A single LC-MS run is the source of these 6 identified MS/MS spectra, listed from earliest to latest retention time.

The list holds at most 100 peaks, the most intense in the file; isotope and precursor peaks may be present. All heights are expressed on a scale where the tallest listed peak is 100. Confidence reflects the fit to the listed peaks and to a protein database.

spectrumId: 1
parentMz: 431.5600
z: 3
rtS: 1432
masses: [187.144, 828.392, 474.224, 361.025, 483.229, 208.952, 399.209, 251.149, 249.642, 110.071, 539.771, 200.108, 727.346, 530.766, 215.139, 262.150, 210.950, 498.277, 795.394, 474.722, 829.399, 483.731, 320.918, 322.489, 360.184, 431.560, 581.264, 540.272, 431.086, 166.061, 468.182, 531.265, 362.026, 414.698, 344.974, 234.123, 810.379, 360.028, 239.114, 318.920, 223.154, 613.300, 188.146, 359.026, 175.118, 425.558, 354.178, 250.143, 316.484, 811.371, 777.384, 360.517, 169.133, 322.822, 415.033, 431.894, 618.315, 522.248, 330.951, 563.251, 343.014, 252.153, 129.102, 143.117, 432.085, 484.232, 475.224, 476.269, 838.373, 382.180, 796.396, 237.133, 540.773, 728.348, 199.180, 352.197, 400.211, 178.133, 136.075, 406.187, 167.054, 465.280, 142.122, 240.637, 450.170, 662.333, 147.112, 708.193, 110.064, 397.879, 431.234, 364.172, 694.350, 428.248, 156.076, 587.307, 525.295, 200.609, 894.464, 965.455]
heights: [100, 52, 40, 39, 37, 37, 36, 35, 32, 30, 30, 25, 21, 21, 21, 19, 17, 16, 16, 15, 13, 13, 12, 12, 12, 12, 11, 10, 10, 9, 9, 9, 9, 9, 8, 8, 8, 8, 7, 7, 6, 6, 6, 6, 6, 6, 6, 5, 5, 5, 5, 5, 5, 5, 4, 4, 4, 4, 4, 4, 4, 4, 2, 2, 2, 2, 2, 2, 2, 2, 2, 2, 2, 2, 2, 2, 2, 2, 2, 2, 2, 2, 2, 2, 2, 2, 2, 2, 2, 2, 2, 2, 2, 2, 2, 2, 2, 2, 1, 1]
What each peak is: y_1 +R at 175.118; y_2 +S at 262.150; y_3 +H at 399.209; y_3^2 at 200.108; y_4 +V at 498.277; y_4^2 at 249.642; y_5 +D at 613.300; y_6 +N at 727.346; y_6^2 at 364.172; y_7 +T at 828.392; y_7^2 at 414.698; y_8 +H at 965.455; y_8^2 at 483.229; y_8^3 at 322.489; y_9^2 +L at 539.771; y_9^3 at 360.184; y_10^3 +I at 397.879; b_2 +TI at 215.139; b_4 +LH at 465.280; b_7 +TND at 795.394; b_8 +V at 894.464; y_3-17 at 382.180; y_4-18^2 at 240.637; y_7-18 at 810.379; y_7-17 at 811.371; y_7-17^2 at 406.187; y_8-18^2 at 474.224; y_9-18^2 at 530.766; y_10-18^2 at 587.307; b_7-18 at 777.384; a_2 at 187.144; p-18^3 at 425.558; p^3 at 431.560; int(LH-28) at 223.154; int(VH) at 237.133; int(HT) at 239.114; int(LH) at 251.149; int(LHT) at 352.197; int(HTND) at 468.182; immonium H at 110.071; a_2 iso1 at 188.146; y_3^2 iso1 at 200.609; y_4^2 iso1 at 250.143; int(LH) iso1 at 252.153; y_8^3 iso1 at 322.822; y_9^3 iso1 at 360.517; y_3 iso1 at 400.211; p^3 iso1 at 431.894; y_8-18^2 iso1 at 474.722; y_8-18^2 iso2 at 475.224; y_8^2 iso1 at 483.731; y_8^2 iso2 at 484.232; y_9-18^2 iso1 at 531.265; y_9^2 iso1 at 540.272; y_9^2 iso2 at 540.773; y_6 iso1 at 728.348; b_7 iso1 at 796.396; y_7 iso1 at 829.399
Best candidate: TILHTNDVHSR
Certainty: 99%
Modifications: none; Elemental formula: C54H89N19O18; Share of listed intensity explained: 75%; Organism: Homo sapiens

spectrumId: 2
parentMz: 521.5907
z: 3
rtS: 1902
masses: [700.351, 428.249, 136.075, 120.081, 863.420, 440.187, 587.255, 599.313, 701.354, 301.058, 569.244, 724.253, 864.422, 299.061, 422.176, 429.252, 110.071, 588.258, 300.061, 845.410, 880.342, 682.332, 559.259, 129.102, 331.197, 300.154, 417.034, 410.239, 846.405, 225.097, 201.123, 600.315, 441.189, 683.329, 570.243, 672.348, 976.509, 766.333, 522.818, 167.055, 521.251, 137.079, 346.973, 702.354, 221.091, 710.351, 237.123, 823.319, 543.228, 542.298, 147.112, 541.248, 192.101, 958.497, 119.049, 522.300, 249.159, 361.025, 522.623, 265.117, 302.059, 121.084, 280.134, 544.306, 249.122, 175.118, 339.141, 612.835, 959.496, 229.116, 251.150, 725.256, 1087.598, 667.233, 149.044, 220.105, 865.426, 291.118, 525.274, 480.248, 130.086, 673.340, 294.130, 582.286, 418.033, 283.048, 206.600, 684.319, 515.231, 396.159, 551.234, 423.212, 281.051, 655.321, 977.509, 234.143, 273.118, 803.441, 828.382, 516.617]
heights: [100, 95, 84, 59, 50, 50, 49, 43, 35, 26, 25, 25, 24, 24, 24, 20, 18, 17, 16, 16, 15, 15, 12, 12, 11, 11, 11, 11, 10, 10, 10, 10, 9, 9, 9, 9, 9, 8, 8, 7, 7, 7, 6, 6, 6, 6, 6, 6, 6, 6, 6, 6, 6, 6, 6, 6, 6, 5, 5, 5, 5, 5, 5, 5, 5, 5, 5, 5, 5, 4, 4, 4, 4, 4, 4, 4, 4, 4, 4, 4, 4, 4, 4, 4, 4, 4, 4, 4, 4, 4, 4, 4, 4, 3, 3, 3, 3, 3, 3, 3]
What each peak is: y_1 +K at 147.112; y_2 +S at 234.143; y_3 +P at 331.197; y_4 +P at 428.249; y_6 +GN at 599.313; y_8 +YT at 863.420; y_9 +L at 976.509; b_2 +HS at 225.097; b_3 +N at 339.141; b_4 +T at 440.187; b_5 +F at 587.255; b_5^2 at 294.130; y_1-18 at 129.102; y_1-17 at 130.086; y_4-18 at 410.239; y_6-17 at 582.286; y_8-18 at 845.410; y_8-18^2 at 423.212; y_9-18 at 958.497; y_9-17^2 at 480.248; b_4-18 at 422.176; b_5-18 at 569.244; b_6-18 at 682.332; b_10-18^2 at 559.259; int(YT-28) at 237.123; int(TF) at 249.122; int(YT) at 265.117; int(TGN) at 273.118; immonium H at 110.071; immonium F at 120.081; immonium Y at 136.075; immonium F iso1 at 121.084; immonium Y iso1 at 137.079; y_4 iso1 at 429.252; b_4 iso1 at 441.189; b_5-18 iso1 at 570.243; b_5 iso1 at 588.258; y_6 iso1 at 600.315; b_6-18 iso1 at 683.329; y_8 iso1 at 864.422; y_8 iso2 at 865.426; y_9-18 iso1 at 959.496; y_9 iso1 at 977.509
Best candidate: HSNTFLYTGNPPSK
Certainty: 99%
Modifications: none; Elemental formula: C70H103N19O22; Share of listed intensity explained: 60%; Organism: Homo sapiens

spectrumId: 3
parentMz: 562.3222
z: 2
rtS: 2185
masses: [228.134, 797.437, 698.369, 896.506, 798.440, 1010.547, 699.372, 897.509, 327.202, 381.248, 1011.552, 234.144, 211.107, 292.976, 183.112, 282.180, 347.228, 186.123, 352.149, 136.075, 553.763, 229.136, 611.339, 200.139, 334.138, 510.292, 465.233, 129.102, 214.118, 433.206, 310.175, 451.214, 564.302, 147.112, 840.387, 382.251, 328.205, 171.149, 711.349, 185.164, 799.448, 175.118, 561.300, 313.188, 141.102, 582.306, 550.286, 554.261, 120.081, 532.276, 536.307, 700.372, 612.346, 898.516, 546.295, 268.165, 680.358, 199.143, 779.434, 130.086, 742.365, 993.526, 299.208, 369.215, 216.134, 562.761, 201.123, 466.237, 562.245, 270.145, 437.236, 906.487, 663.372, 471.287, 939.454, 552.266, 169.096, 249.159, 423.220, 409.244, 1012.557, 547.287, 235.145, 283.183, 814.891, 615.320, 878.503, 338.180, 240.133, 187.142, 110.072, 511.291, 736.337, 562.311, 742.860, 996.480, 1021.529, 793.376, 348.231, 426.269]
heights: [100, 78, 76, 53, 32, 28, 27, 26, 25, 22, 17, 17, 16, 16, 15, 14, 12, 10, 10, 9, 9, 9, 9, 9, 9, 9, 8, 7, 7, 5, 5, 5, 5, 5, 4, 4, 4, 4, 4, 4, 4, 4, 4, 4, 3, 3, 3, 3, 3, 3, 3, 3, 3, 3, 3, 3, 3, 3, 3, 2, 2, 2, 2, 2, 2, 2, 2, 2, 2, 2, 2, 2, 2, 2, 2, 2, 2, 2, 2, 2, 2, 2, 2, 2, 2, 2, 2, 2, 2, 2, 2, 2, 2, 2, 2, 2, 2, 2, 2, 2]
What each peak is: y_1 +K at 147.112; y_2 +S at 234.144; y_3 +I at 347.228; y_4 +Y at 510.292; y_5 +T at 611.339; y_6 +S at 698.369; y_7 +V at 797.437; y_8 +V at 896.506; y_9 +N at 1010.547; b_2 +IN at 228.134; b_3 +V at 327.202; b_4 +V at 426.269; y_1-18 at 129.102; y_1-17 at 130.086; y_2-18 at 216.134; y_6-18 at 680.358; y_7-18 at 779.434; y_8-18 at 878.503; y_9-17 at 993.526; b_2-17 at 211.107; b_3-17 at 310.175; b_4-17 at 409.244; a_2 at 200.139; a_3 at 299.208; int(VV-28) at 171.149; int(IS-18) at 183.112; int(NV-28) at 186.123; int(VV) at 199.143; int(IS) at 201.123; int(NV) at 214.118; int(NVV) at 313.188; int(STY-18) at 334.138; int(STY) at 352.149; int(VSTY) at 451.214; int(STYI) at 465.233; immonium Y at 136.075; b_2 iso1 at 229.136; y_2 iso1 at 235.145; b_3 iso1 at 328.205; y_3 iso1 at 348.231; int(STYI) iso1 at 466.237; y_4 iso1 at 511.291; y_5 iso1 at 612.346; y_6 iso1 at 699.372; y_6 iso2 at 700.372; y_7 iso1 at 798.440; y_7 iso2 at 799.448; y_8 iso1 at 897.509; y_8 iso2 at 898.516; y_9 iso1 at 1011.552; y_9 iso2 at 1012.557
Best candidate: INVVSTYISK
Certainty: 99%
Modifications: none; Elemental formula: C51H86N12O16; Share of listed intensity explained: 80%; Organism: Homo sapiens

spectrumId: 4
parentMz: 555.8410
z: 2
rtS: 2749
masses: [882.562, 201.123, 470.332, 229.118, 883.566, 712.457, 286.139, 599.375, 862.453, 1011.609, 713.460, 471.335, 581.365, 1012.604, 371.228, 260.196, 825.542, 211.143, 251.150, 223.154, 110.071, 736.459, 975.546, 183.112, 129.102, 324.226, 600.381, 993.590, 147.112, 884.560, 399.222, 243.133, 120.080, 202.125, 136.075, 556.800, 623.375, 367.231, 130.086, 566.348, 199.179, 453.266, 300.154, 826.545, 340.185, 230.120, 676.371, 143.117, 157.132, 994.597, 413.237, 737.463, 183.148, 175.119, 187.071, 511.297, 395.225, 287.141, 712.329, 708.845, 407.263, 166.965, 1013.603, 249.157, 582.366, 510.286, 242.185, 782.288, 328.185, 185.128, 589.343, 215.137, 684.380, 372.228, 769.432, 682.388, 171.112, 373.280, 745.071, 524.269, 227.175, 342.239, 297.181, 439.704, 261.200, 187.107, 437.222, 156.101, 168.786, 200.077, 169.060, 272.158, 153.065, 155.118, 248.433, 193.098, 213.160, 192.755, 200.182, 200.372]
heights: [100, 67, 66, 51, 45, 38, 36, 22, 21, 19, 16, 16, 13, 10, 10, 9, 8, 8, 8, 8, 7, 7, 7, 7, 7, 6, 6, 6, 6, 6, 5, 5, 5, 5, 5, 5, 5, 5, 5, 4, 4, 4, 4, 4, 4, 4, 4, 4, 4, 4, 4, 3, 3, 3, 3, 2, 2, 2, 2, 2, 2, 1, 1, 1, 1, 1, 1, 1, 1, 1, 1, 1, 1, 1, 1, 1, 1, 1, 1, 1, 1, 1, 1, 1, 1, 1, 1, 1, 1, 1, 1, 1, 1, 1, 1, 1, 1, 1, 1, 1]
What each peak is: y_1 +K at 147.112; y_2 +L at 260.196; y_3 +L at 373.280; y_4 +P at 470.332; y_5 +E at 599.375; y_6 +I at 712.457; y_7 +L at 825.542; y_8 +G at 882.562; y_9 +E at 1011.609; b_2 +VE at 229.118; b_3 +G at 286.139; b_4 +L at 399.222; y_1-18 at 129.102; y_1-17 at 130.086; y_2-18 at 242.185; y_5-18 at 581.365; y_9-18 at 993.590; a_2 at 201.123; a_4 at 371.228; int(GL-28) at 143.117; int(EG-18) at 169.060; int(GL) at 171.112; int(PL-28) at 183.148; int(EG) at 187.071; int(LI-28) at 199.179; int(PL) at 211.143; int(IE-28) at 215.137; int(LI) at 227.175; int(IE) at 243.133; int(EGL) at 300.154; int(PLL) at 324.226; int(IEP) at 340.185; int(EGLI) at 413.237; int(LIEP) at 453.266; int(LI-28) iso1 at 200.182; a_2 iso1 at 202.125; b_2 iso1 at 230.120; y_2 iso1 at 261.200; b_3 iso1 at 287.141; a_4 iso1 at 372.228; y_4 iso1 at 471.335; y_5-18 iso1 at 582.366; y_5 iso1 at 600.381; y_6 iso1 at 713.460; y_7 iso1 at 826.545; y_8 iso1 at 883.566; y_9-18 iso1 at 994.597; y_9 iso1 at 1012.604; y_9 iso2 at 1013.603
Best candidate: VEGLIEPLLK
Certainty: 99%
Modifications: none; Elemental formula: C52H91N11O15; Share of listed intensity explained: 81%; Organism: Homo sapiens

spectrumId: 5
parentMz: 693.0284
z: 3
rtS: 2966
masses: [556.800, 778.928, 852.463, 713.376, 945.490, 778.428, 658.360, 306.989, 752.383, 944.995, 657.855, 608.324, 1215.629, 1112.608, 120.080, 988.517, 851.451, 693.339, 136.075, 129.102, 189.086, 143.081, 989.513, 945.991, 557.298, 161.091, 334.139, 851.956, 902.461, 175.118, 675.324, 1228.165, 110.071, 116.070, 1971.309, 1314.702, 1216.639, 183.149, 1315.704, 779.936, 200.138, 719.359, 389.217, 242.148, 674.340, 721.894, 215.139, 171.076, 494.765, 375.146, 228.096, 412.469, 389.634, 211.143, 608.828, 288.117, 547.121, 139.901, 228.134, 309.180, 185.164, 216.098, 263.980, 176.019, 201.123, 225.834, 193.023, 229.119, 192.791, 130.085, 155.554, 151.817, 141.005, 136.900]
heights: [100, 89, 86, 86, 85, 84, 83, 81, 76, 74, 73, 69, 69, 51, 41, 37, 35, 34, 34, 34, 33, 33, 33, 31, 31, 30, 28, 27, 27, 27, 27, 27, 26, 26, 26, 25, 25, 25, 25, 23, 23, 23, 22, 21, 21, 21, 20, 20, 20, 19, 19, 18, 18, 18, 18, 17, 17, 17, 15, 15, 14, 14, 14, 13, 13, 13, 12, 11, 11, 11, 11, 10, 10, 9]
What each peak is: y_1 +R at 175.118; y_6 at 752.383; y_7 +V at 851.451; y_8 +H at 988.517; y_8^2 at 494.765; y_11 +GGI at 1215.629; y_11^2 at 608.324; y_12 +V at 1314.702; y_12^2 at 657.855; y_13^2 +Q at 721.894; y_14^2 +L at 778.428; y_17^2 +GEF at 944.995; b_2 +ST at 189.086; b_4 +GE at 375.146; y_13-17^2 at 713.376; b_2-18 at 171.076; b_3-18 at 228.096; a_2 at 161.091; int(QV-28) at 200.138; int(LS) at 201.123; int(QV) at 228.134; int(DL) at 229.119; int(LQ) at 242.148; int(TGE) at 288.117; int(GEF) at 334.139; int(FLQ) at 389.217; immonium H at 110.071; immonium F at 120.080; immonium Y at 136.075; y_11^2 iso1 at 608.828; y_12^2 iso1 at 658.360; y_14^2 iso1 at 778.928; y_17^2 iso1 at 945.490; y_17^2 iso2 at 945.991; y_8 iso1 at 989.513; y_11 iso1 at 1216.639; y_12 iso1 at 1315.704
Best candidate: STGEFLQVGGIHVVYDLSR
Certainty: 99%
Modifications: none; Elemental formula: C93H145N25O29; Share of listed intensity explained: 60%; Organism: Homo sapiens

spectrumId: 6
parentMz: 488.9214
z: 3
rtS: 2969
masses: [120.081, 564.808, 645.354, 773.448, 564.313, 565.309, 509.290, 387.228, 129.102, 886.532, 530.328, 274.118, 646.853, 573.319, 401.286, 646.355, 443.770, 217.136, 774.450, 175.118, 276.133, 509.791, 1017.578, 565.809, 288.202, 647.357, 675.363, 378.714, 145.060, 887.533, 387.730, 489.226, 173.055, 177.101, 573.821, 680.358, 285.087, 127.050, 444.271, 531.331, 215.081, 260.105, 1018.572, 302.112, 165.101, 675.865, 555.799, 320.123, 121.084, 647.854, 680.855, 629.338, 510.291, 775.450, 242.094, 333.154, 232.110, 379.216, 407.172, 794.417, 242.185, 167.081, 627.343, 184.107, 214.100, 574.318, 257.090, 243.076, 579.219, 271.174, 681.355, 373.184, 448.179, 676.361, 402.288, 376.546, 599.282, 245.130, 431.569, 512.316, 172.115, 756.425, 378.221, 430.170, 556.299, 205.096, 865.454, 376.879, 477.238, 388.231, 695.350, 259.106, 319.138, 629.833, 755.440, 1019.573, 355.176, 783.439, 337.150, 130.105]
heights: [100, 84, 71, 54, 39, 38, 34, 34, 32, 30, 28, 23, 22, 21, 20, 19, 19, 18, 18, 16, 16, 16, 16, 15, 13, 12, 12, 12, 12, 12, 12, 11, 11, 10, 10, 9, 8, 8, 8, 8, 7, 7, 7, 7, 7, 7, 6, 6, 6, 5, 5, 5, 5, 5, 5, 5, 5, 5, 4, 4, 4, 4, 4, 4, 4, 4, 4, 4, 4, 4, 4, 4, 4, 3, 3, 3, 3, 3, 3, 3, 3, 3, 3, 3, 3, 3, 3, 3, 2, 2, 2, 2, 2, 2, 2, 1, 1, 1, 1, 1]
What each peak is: y_1 +R at 175.118; y_2 +L at 288.202; y_3 +L at 401.286; y_4 +E at 530.328; y_5 +D at 645.354; y_6 +K at 773.448; y_6^2 at 387.228; y_7 +I at 886.532; y_7^2 at 443.770; y_8 +M at 1017.578; y_8^2 at 509.290; y_9^2 +Q at 573.319; y_10^2 +F at 646.853; y_10^3 at 431.569; y_11^2 +G at 675.363; b_2 +DG at 173.055; b_3 +F at 320.123; b_4 +Q at 448.179; b_5 +M at 579.219; y_2-17 at 271.174; y_4-18 at 512.316; y_5-18 at 627.343; y_6-18 at 755.440; y_6-17 at 756.425; y_6-18^2 at 378.221; y_6-17^2 at 378.714; y_9-18^2 at 564.313; y_9-17^2 at 564.808; b_3-18 at 302.112; b_4-18 at 430.170; a_2 at 145.060; int(GF-28) at 177.101; int(GF) at 205.096; int(MI-28) at 217.136; int(QM-28) at 232.110; int(IK) at 242.185; int(MI) at 245.130; int(QM) at 260.105; int(FQ) at 276.133; int(GFQ) at 333.154; int(FQM) at 407.172; immonium F at 120.081; immonium F iso1 at 121.084; y_6-17^2 iso1 at 379.216; y_6^2 iso1 at 387.730; y_6^2 iso2 at 388.231; y_3 iso1 at 402.288; y_7^2 iso1 at 444.271; y_8^2 iso1 at 509.791; y_8^2 iso2 at 510.291; y_4 iso1 at 531.331; y_9-17^2 iso1 at 565.309; y_9-17^2 iso2 at 565.809; y_9^2 iso1 at 573.821; y_9^2 iso2 at 574.318; y_5 iso1 at 646.355; y_10^2 iso1 at 647.357; y_10^2 iso2 at 647.854; y_11^2 iso1 at 675.865; y_11^2 iso2 at 676.361; y_6 iso1 at 774.450; y_6 iso2 at 775.450; y_7 iso1 at 887.533
Best candidate: DGFQMIKDELLR
Certainty: 99%
Modifications: none; Elemental formula: C64H105N17O20S; Share of listed intensity explained: 83%; Organism: Homo sapiens

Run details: Taxon: Homo sapiens. Ions fragmented via HCD.